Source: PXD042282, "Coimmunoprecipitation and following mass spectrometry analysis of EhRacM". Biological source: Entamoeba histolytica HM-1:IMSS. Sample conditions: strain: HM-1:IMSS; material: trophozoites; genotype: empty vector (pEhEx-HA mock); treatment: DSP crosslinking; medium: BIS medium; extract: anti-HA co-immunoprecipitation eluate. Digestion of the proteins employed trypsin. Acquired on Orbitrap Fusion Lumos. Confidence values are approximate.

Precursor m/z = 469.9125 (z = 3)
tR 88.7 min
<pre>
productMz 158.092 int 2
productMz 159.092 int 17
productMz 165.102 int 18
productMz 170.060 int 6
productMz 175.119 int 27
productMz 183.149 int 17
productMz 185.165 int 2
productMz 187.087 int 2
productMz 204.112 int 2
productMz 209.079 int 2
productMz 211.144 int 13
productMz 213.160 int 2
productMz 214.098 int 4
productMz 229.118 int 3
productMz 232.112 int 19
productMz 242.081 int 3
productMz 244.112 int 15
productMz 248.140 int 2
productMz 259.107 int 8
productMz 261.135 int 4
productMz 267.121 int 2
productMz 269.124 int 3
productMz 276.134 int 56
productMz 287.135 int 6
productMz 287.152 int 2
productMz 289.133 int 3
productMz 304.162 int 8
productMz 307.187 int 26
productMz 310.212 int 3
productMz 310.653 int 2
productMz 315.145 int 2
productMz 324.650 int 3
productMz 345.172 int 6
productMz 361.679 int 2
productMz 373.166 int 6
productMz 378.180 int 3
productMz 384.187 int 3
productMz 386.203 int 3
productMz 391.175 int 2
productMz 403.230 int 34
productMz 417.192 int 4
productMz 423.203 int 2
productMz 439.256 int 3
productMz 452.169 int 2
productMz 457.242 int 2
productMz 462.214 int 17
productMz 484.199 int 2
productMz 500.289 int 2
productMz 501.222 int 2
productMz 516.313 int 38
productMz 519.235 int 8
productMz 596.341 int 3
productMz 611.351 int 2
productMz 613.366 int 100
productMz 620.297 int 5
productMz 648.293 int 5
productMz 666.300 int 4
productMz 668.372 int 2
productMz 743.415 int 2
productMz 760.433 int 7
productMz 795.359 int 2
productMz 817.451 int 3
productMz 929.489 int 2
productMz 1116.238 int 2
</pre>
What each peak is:
175.119  y1 +R
304.162  y2 +E
403.230  y3 +V
516.313  y4 +L
613.366  y5 +P
307.187  y5++
760.433  y6 +F
276.134  b2 +FQ
462.214  b3 +W
648.293  b4 +W
795.359  b5 +F
158.092  y1-NH3
287.135  y2-NH3
386.203  y3-NH3
596.341  y5-NH3
743.415  y6-NH3
929.489  y7-NH3
259.107  b2-NH3
248.140  a2
620.297  a4
183.149  internal PL-CO
185.165  internal LV-CO
211.144  internal PL
213.160  internal LV
229.118  internal VE
287.152  internal QW-CO
310.212  internal PLV
315.145  internal QW
345.172  internal WW-CO
373.166  internal WW
439.256  internal PLVE
501.222  internal QWW
159.092  imm W
Proposed peptide: FQWWFPLVER
Match confidence: 99%
Precursor error: +1.5 ppm | Cleavages seen: 8 of 9 | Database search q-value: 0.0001 | Source protein: Grainin 2 (EHI_167310, A0A8U0WPU5) | Location: 30-39 | Precursor neutral mass: 1406.716 Da | Order not fixed by the main ion series: F1-Q2